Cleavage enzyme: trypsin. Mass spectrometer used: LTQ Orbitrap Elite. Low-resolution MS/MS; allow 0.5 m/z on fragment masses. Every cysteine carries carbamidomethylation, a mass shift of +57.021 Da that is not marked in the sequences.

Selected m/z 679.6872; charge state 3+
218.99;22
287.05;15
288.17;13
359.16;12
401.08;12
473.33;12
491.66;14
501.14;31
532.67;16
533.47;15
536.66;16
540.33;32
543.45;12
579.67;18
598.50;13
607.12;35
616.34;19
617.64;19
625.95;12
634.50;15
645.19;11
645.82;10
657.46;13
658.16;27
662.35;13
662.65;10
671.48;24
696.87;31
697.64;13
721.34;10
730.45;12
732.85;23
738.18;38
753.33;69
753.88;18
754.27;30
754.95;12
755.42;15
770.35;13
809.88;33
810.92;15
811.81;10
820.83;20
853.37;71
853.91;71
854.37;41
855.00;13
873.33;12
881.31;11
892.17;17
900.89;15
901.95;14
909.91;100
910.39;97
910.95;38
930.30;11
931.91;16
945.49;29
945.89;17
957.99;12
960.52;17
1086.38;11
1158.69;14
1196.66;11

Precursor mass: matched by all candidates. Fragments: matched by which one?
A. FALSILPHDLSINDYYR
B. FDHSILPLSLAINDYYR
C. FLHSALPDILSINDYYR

A (FALSILPHDLSINDYYR).

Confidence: 0.99
Peak identities: 218.99 is b2+; 401.08 is b4-H2O+; 501.14 is y3+; 540.33 is y13+++; 579.67 is y9++; 607.12 is y15+++; 616.34 is y4+; 645.19 is b6+ or b12-H2O++; 696.87 is y11++; 753.33 is y12++; 809.88 is y13++; 853.37 is y14++; 909.91 is y15++; 930.30 is y7+; 931.91 is b16++; 945.49 is y16++